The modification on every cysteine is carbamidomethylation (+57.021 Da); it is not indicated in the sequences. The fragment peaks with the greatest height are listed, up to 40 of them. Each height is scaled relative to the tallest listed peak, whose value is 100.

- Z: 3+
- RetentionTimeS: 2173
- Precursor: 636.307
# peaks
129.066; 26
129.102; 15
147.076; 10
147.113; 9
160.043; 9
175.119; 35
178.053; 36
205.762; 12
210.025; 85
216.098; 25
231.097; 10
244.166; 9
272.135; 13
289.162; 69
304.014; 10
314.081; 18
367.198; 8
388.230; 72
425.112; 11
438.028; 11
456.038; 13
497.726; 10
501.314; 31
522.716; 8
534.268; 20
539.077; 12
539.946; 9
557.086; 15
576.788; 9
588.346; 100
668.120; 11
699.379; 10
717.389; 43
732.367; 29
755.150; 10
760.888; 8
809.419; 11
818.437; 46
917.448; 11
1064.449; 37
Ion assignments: 147.113 y1 | 367.198 y3 | 760.888 y13++ | 809.419 y14++ | 539.946 y14+++ | 129.102 y1-H2O
Best hit: ECPPDTYLSIHQVYGK
Probability correct: 0.90
Could also be: n/a
Formula: C85H127N21O27S
Share of listed intensity explained: 6%
Cleavages seen: 4 of 15
Measured neutral mass: 1905.899 Da

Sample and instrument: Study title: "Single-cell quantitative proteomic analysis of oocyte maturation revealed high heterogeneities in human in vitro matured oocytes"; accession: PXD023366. Species of origin: Homo sapiens. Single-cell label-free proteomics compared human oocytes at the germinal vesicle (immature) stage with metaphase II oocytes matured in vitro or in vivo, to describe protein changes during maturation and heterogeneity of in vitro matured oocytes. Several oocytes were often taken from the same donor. Conditions of this sample: material: oocyte (single cell); time: germinal vesicle stage; treatment: none (immature). Digestion: trypsin. The mass spectrometer used was Q Exactive HF, with HCD as the fragmentation method.